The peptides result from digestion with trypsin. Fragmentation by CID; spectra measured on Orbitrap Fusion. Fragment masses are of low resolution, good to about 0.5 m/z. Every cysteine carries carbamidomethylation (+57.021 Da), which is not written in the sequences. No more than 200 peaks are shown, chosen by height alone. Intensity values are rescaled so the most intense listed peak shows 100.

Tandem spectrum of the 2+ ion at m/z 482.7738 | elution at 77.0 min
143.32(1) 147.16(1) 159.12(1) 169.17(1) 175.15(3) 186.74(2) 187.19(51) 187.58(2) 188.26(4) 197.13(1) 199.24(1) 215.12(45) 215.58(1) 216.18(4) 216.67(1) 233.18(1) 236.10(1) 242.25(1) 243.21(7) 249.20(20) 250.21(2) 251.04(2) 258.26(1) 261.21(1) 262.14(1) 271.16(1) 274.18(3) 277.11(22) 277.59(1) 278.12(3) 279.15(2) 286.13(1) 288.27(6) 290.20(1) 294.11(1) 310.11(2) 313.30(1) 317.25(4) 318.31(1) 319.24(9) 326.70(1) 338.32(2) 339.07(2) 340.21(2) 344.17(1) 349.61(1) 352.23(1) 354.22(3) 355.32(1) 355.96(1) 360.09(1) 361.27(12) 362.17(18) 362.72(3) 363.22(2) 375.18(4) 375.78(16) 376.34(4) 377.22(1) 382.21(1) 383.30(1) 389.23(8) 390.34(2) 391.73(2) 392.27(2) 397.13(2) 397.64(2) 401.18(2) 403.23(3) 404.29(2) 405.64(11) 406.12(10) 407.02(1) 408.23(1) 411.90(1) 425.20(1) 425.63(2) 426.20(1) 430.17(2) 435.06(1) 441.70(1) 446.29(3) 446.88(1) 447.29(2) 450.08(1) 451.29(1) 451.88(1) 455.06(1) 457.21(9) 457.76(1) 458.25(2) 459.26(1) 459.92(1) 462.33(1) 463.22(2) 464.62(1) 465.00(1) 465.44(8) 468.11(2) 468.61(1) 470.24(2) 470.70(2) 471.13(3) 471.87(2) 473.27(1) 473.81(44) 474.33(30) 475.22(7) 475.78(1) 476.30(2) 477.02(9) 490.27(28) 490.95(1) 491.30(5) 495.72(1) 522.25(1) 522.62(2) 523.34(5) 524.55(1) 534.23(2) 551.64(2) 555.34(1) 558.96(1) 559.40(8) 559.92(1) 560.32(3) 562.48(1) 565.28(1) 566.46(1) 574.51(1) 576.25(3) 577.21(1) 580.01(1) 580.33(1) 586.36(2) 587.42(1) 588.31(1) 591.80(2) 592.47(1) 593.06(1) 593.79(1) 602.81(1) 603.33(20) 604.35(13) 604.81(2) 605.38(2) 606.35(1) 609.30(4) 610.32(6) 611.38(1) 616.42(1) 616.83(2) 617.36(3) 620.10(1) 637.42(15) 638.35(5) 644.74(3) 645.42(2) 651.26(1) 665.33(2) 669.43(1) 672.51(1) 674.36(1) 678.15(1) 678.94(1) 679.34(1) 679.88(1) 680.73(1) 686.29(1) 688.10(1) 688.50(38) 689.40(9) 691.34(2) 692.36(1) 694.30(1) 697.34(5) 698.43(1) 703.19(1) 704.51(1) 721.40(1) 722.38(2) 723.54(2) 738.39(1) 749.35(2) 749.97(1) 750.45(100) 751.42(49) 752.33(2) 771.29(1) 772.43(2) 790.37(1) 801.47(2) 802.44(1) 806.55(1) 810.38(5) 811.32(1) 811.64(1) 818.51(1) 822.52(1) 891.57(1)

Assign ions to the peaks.
175.15	y(1)
274.18	y(2)
361.27	y(3)
490.27	y(4)
603.33	y(5)
750.45	y(6)
375.78	y(6)++
215.12	b(2)
362.17	b(3)
604.35	b(5)
457.21	b(4)-H2O
187.19	a(2)
473.81	prec-H2O++
751.42	y(6) isotope

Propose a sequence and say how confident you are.
TLFLESVR
Chance of being right: 99%

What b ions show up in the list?
b2, b3 and b5.